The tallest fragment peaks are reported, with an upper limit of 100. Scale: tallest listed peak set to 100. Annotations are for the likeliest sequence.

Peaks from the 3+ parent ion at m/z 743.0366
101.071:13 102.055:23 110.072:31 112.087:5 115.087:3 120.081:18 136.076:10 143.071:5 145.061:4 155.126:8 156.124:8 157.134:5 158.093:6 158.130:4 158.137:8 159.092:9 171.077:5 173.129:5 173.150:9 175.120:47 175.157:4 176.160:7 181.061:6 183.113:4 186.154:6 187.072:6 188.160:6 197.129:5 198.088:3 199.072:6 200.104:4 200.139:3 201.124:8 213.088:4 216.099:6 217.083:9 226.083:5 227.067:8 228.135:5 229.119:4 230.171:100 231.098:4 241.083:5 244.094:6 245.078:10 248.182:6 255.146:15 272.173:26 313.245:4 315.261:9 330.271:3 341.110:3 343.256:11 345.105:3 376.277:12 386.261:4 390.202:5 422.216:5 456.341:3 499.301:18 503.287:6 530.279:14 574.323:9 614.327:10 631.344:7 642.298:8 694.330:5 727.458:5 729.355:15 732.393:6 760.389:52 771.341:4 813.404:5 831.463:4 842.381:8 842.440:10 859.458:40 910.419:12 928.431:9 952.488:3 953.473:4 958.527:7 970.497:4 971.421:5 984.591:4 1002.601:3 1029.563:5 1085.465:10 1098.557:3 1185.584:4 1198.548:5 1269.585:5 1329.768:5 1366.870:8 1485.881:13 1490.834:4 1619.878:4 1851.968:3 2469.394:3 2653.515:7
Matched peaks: y(1) +R = 175.120; y(5) = 642.298; y(6) +E = 771.341; y(7) +A = 842.381; y(8) +E = 971.421; y(9) +N = 1085.465; y(10) +L = 1198.548; y(11) +A = 1269.585; b(1) +[+229.1629]-C[+57.0215] = 390.202; b(2) +I = 503.287; b(3) +A = 574.323; b(4) +G = 631.344; b(5) +E = 760.389; b(6) +V = 859.458; b(7) +V = 958.527; b(8) +A = 1029.563; y(1)-NH3 = 158.093; b(16)-H2O++ = 953.473; a(5) = 732.393; a(6) = 831.463; immonium E = 102.055; immonium H = 110.072; immonium R-NH3 = 112.087; tag ion = 230.171
Likeliest peptide: [+229.1629]-C[+57.0215]IAGEVVALNEAESNHER (prob. 99%)
Mods: a TMT 6/10/11-plex tag on the N-terminus and carbamidomethylation on C1; Precursor error: -1.0 ppm; Share of listed intensity explained: 44%; Bonds covered: 14 of 17; From protein: DmX-like protein 1 (DMXL1, Q9Y485); Location: 1352-1369; Neutral mass: 2226.088 Da; Residues whose order the peaks leave open: S14-E17

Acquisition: Taxonomy: Homo sapiens. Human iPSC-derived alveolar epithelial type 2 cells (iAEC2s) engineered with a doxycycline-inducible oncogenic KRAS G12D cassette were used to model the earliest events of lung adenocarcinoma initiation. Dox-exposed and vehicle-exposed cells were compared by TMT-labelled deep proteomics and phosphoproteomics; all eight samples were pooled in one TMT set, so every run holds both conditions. The sample: strain: iPSC line with NKX2-1 GFP and SFTPC tdTomato reporters; material: iPSC-derived alveolar epithelial type 2 cells; genotype: doxycycline-inducible KRAS G12D in AAVS1; extract: whole proteome; tmt mix: doxycycline vs vehicle. Protein digestion was performed with trypsin. Source instrument: Q Exactive HF-X. Processing: isotope clusters collapsed and converted to charge 1; other peaks left as measured.